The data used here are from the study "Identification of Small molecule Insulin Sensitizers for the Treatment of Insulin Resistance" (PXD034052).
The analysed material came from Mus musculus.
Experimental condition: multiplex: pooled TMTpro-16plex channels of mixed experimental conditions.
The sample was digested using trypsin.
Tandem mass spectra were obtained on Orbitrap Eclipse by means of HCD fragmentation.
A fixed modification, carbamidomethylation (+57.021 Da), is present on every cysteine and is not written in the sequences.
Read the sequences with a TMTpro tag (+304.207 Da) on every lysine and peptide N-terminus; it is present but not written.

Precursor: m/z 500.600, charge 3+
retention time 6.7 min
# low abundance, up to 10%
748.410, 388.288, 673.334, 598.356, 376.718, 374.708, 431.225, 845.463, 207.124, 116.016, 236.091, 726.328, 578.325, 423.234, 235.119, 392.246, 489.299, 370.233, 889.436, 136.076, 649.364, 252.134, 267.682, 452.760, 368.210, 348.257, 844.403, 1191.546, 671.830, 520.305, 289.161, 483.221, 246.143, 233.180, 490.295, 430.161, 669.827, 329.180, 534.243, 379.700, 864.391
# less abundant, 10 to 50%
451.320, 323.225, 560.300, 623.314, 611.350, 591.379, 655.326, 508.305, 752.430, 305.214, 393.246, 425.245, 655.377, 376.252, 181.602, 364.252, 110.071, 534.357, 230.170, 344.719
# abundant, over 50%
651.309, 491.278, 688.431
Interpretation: ADCPPGM[Oxidation]K (0.99)
Modifications: oxidation on M7
Elemental formula: C51[13C]14H108N12[15N]4O19S2
Share of listed intensity explained: 54%
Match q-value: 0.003
Assignments: y1 451.320, y2 598.356, y3 655.377, y4 752.430, y4²⁺ 376.718, y5²⁺ 425.245, b1 376.252, b2 491.278, b3 651.309, y2-CH4SO 534.357, y3-CH4SO 591.379, y4-CH4SO 688.431, y4-CH4SO²⁺ 344.719, y4-NH3²⁺ 368.210, y5-CH4SO²⁺ 393.246, a1 348.257, a3 623.314, PPG internal 252.134, whole tag 305.214